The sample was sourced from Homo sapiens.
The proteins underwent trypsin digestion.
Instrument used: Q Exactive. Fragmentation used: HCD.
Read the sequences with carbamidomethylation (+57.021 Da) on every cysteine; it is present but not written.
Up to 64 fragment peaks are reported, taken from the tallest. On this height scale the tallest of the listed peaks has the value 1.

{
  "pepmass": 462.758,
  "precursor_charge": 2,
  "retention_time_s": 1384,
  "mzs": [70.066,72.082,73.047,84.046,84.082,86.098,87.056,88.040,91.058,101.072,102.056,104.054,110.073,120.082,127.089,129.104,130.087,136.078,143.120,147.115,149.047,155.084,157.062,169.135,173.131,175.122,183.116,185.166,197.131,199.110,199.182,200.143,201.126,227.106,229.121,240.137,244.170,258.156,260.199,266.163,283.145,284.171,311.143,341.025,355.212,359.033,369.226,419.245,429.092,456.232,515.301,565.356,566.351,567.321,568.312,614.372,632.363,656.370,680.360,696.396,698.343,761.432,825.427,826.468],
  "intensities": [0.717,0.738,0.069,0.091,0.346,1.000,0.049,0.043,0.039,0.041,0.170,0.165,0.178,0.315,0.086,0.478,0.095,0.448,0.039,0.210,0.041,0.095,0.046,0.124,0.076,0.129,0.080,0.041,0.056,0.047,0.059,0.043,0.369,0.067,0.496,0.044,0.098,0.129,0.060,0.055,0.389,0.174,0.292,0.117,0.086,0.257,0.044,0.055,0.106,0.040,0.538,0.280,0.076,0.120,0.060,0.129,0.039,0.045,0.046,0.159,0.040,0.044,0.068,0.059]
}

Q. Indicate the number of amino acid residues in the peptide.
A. 8 residues long.

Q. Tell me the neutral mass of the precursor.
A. The m/z less the proton mass (1.00728), all multiplied by 2, is 923.501 Da.

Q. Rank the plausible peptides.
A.
* VEMPLAHK	0.99

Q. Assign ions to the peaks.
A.
70.066  immonium P
72.082  immonium V
84.046  immonium E-H2O
84.082  immonium K-NH3
86.098  immonium L/I
102.056  immonium E
104.054  immonium M
110.073  immonium H
129.104  y1-H2O
130.087  y1-NH3
147.115  y1
201.126  a2
229.121  b2
266.163  y2-H2O
284.171  y2
355.212  y3
419.245  PLAH internal
565.356  y5
696.396  y6
825.427  y7

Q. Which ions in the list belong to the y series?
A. y1, y2, y3, y5, y6 and y7.

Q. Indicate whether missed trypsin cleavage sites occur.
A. None present.

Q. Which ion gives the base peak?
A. m/z 86.098 corresponds to immonium L/I, i.e. the immonium ion of leucine or isoleucine.

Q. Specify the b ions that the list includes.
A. b2.